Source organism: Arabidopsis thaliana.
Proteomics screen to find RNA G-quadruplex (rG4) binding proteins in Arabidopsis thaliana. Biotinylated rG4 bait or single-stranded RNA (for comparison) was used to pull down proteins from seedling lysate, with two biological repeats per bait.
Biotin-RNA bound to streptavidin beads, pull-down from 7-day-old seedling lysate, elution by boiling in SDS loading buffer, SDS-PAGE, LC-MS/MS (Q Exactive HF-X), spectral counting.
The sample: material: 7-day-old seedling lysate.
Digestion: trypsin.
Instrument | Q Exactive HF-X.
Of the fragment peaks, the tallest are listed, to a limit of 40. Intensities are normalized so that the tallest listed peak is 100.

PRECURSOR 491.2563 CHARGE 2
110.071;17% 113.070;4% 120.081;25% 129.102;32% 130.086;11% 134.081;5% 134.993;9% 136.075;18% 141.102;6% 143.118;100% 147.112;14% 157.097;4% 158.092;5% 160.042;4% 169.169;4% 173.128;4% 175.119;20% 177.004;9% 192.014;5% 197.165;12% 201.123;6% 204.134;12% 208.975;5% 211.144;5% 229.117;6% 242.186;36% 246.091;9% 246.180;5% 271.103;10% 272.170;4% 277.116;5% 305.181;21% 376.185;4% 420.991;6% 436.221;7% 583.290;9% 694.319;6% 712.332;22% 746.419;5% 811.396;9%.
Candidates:
#1 (cam)-LVEFMTGK (fairly high)
Chemical formula: C44H72N10O13S; Precursor mass error: -2.1 ppm; Intensity explained: 65%; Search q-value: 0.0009; Precursor neutral mass: 980.498 Da
Peak assignments:
110.071;17%(unassigned) 113.070;4%(unassigned) 120.081;25%(Imm-F) 129.102;32%(y1-H2O) 130.086;11%(y1-NH3) 134.081;5%(unassigned) 134.993;9%(unassigned) 136.075;18%(unassigned) 141.102;6%(unassigned) 143.118;100%(a1) 147.112;14%(y1) 157.097;4%(unassigned) 158.092;5%(unassigned) 160.042;4%(unassigned) 169.169;4%(unassigned) 173.128;4%(unassigned) 175.119;20%(unassigned) 177.004;9%(unassigned) 192.014;5%(unassigned) 197.165;12%(unassigned) 201.123;6%(int(VE-CO)) 204.134;12%(y2) 208.975;5%(unassigned) 211.144;5%(unassigned) 229.117;6%(int(VE)) 242.186;36%(a2) 246.091;9%(unassigned) 246.180;5%(unassigned) 271.103;10%(unassigned) 272.170;4%(unassigned) 277.116;5%(int(EF)) 305.181;21%(y3) 376.185;4%(int(VEF)) 420.991;6%(unassigned) 436.221;7%(y4) 583.290;9%(y5) 694.319;6%(y6-H2O) 712.332;22%(y6) 746.419;5%(unassigned) 811.396;9%(y7).